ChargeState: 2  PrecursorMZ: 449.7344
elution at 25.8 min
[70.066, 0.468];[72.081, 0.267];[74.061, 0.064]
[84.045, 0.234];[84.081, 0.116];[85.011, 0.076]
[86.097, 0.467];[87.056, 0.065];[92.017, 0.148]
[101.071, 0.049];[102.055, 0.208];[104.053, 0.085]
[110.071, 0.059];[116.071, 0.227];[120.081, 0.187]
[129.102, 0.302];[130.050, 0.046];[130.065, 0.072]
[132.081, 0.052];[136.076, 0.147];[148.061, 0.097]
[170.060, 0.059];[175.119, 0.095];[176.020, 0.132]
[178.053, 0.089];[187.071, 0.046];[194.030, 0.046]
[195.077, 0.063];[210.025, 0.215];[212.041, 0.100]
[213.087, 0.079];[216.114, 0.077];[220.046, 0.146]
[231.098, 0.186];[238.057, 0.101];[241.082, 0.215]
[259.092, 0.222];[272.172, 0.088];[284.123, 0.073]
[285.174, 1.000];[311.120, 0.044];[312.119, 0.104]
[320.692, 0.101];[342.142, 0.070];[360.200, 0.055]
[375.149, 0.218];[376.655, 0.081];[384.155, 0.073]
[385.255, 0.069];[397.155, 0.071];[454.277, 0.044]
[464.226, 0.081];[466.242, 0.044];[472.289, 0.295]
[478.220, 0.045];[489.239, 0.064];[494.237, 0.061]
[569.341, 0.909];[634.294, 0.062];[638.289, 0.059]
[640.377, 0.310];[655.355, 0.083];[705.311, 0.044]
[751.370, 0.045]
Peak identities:
m/z 116.071: y1 +P
m/z 272.172: y2 +R
m/z 385.255: y3 +L
m/z 472.289: y4 +S
m/z 569.341: y5 +P
m/z 285.174: y5²⁺
m/z 640.377: y6 +A
m/z 320.692: y6²⁺
m/z 259.092: b2 +EE
m/z 454.277: y4-H2O
m/z 241.082: b2-H2O
m/z 312.119: b3-H2O
m/z 102.055: a1
m/z 231.098: a2
m/z 70.066: Imm-P
m/z 84.045: Imm-E-H2O
m/z 86.097: Imm-L/I
Sequence: EEAPSLRP
Probability correct: 0.99
Competing matches: n/a
PTMs: none
Chemical formula: C38H63N11O14
Theoretical neutral mass: 897.4556 Da
Precursor mass error: -1.5 ppm
Matched intensity: 54%
Bond coverage: 6 of 7
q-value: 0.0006
Protein match: Fibrinogen beta chain (FGB, P02675)
Location: 54-61
Taxon: Homo sapiens
Order not fixed by the main ion series: none

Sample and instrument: The sample material stems from Homo sapiens. Cleaved with trypsin. Ions fragmented via HCD.